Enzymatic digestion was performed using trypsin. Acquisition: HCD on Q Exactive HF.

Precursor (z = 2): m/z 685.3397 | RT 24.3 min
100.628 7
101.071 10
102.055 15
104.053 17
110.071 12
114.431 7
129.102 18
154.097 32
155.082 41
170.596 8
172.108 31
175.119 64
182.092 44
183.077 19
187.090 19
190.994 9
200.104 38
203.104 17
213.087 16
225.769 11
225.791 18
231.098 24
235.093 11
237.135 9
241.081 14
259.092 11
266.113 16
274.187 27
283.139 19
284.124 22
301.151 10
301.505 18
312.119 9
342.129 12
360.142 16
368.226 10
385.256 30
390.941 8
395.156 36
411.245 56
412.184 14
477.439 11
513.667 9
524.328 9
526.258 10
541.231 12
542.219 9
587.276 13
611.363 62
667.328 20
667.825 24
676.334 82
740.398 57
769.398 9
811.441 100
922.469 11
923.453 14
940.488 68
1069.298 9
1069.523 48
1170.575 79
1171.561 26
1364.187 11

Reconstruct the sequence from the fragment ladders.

With m/z 685.3397 and charge 2+, the precursor has a neutral mass of 1368.665 Da.

y ladder (C-terminus first), start = water + proton (19.018):
y1 175.119: +156.101 = R
y2 274.187: +99.068 = V
y3 411.245: +137.058 = H
y4 524.328: +113.083 = L/I
y5 611.363: +87.035 = S
y6 740.398: +129.035 = E
y7 811.441: +71.043 = A
y8 940.488: +129.047 = E
y9 1069.523: +129.035 = E
y10 1170.575: +101.052 = T
Mass difference, last y ion to MH+: 199.10 = a gap, perhaps A + Q

Stepping through the b ions from the N-terminus, beginning from a proton (1.007):
b2 200.104: +199.097 = a gap, perhaps A + Q
b3 301.151: +101.047 = T

Partial sequence: <199.097>TEEAESLHVR. L stands for leucine or isoleucine, which have the same mass.

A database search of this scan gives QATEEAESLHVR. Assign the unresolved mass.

199.097 = QA (calculated 199.096)
Peptide mass: 1368.663 Da (calculated).

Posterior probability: 0.99
Matched peaks: 101.071 (a1) | 102.055 (imm(E)) | 110.071 (imm(H)) | 172.108 (a2) | 175.119 (y1) | 182.092 (b2-18) | 183.077 (b2-17) | 200.104 (b2) | 203.104 (int. TE-28) | 213.087 (int. TE-18) | 231.098 (int. TE) | 237.135 (int. HV) | 241.081 (int. EE-18) | 259.092 (int. EE) | 274.187 (y2) | 283.139 (b3-18) | 284.124 (b3-17) | 301.151 (b3) | 342.129 (int. TEE-18) | 360.142 (int. TEE) | 411.245 (y3) | 412.184 (b4-18) | 524.328 (y4) | 526.258 (y9-18^2) | 541.231 (b5-18) | 542.219 (b5-17) | 611.363 (y5) | 676.334 (prec-18^2) | 740.398 (y6) | 811.441 (y7) | 922.469 (y8-18) | 923.453 (y8-17) | 940.488 (y8) | 1069.523 (y9) | 1170.575 (y10)